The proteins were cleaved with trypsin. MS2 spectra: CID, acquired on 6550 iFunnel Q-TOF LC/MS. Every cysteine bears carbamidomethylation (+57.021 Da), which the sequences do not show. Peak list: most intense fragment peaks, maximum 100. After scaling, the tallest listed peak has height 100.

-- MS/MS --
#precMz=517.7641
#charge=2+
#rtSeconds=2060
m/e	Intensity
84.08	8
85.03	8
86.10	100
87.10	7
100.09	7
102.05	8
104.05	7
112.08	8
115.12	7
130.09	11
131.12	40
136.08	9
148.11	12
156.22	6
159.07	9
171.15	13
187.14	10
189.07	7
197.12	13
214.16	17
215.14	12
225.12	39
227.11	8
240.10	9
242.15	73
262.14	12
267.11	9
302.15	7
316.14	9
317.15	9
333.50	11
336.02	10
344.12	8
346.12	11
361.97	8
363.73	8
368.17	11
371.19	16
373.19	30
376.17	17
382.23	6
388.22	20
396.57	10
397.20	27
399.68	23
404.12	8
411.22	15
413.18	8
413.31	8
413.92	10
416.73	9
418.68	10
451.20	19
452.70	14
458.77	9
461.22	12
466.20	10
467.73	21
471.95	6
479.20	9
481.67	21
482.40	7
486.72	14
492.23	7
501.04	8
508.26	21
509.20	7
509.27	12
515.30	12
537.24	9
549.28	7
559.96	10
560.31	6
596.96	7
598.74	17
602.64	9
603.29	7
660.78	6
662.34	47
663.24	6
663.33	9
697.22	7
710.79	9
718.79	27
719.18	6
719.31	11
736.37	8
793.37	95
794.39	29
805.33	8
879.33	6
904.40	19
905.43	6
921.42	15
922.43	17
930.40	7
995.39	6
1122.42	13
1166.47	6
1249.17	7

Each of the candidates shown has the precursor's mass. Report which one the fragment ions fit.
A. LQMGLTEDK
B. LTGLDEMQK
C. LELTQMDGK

A = LQMGLTEDK. Ion matches (b and y): 8 for A, 3 for B and 2 for C.

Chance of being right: 95%
Annotation: 84.08 imm K-NH3, 86.10 imm L/I, 104.05 imm M, 130.09 y1-NH3, 214.16 a2, 225.12 b2-NH3, 242.15 b2, 262.14 y2, 373.19 b3, 413.18 b4-NH3, 452.70 y8-NH3 2+, 461.22 y8 2+, 492.23 y4, 662.34 y6, 793.37 y7, 904.40 y8-NH3, 921.42 y8, 922.43 y8 isotope